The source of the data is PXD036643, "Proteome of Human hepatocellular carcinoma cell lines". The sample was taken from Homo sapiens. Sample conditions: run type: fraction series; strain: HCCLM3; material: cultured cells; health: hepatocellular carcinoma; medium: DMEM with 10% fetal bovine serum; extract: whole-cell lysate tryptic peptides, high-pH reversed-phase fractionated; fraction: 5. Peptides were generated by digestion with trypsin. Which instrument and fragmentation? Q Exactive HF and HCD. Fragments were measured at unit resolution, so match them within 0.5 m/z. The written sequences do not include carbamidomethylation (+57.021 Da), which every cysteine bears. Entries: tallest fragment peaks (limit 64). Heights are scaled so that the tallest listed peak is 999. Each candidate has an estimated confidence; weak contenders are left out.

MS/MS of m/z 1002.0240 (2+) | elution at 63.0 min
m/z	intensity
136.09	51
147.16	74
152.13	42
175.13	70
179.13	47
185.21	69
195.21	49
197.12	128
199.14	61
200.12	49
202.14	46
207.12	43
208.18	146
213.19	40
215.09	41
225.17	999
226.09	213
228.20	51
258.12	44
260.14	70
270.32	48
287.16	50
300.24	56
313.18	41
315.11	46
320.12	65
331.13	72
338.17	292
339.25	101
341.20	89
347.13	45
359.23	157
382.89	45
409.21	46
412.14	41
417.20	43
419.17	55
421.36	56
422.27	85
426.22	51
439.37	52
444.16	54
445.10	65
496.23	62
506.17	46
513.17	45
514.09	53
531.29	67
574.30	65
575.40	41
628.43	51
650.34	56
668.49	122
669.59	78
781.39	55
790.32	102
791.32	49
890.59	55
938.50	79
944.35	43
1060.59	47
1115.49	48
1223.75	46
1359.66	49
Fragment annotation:
m/z 147.16: y1
m/z 260.14: y2
m/z 574.30: y5
m/z 790.32: y7
m/z 225.17: b2
m/z 338.17: b3
m/z 439.37: b4
m/z 496.23: b5
m/z 781.39: b8
m/z 944.35: b9
m/z 207.12: b2-H2O
m/z 320.12: b3-H2O
m/z 421.36: b4-H2O
m/z 422.27: b4-NH3
m/z 650.34: b7-H2O
m/z 197.12: a2
m/z 668.49: y12²⁺ or b7
m/z 136.09: Imm-Y
m/z 791.32: y7 isotope
ID: SHITGGDIYGIVSENSLIK [0.99]
Mods: none | Calculated mass: 2002.0371 Da | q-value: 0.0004 | Protein: V-type proton ATPase catalytic subunit A (ATP6V1A, P38606) | Location: 145-163 | Protein's organism: Homo sapiens | Specificity: one end was not made by the enzyme